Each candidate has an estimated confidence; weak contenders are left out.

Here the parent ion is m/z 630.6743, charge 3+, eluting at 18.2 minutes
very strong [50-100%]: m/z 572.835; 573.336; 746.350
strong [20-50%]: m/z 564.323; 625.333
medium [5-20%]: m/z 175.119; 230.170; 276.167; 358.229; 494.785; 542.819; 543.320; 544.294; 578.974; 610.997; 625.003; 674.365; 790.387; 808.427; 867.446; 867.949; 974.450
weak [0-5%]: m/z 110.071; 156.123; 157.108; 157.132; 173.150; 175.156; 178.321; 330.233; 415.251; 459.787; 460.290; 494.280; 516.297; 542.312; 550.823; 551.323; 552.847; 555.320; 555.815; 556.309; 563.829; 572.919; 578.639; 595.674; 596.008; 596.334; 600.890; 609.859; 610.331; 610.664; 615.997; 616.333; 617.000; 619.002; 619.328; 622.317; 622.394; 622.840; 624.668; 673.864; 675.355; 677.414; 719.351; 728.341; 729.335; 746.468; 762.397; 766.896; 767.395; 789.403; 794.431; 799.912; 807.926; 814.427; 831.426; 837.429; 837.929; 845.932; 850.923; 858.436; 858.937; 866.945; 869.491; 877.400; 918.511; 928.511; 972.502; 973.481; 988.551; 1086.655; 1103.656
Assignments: 175.119 -> y1 +R, 276.167 -> y2 +T, 459.787 -> y5^2 +RK(tmt)E, 572.835 -> y7^2 +PE, 673.864 -> y9^2 +SD, 766.896 -> y11^2 +GE, 358.229 -> b1 +(tmt)-Q, 415.251 -> b2 +G, 544.294 -> b3 +E, 746.350 -> b5 +SD, 807.926 -> b10^2, 157.108 -> y1-H2O, 563.829 -> y7-H2O^2, 564.323 -> y7-NH3^2, 728.341 -> b5-H2O, 330.233 -> a1, 516.297 -> a3, 624.668 -> p-H2O^3, 625.003 -> p-NH3^3, 230.170 -> tag ion, 460.290 -> y5^2 13C, 573.336 -> y7^2 13C, 625.333 -> p-NH3^3 13C
ID: (tmt)-QGESDPERK(tmt)ETR (confident)
Mods: a TMT 6/10/11-plex tag on the N-terminus and a TMT 6/10/11-plex tag on K9; Chemical formula: C72[13C]8H134N22[15N]2O28; Intensity explained: 63%; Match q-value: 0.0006

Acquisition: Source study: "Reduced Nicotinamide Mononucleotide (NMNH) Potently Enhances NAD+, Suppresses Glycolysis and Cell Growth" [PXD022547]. The sample was prepared from Homo sapiens. The peptides result from digestion with trypsin. Instrument: Orbitrap Fusion Lumos (fragmentation by HCD).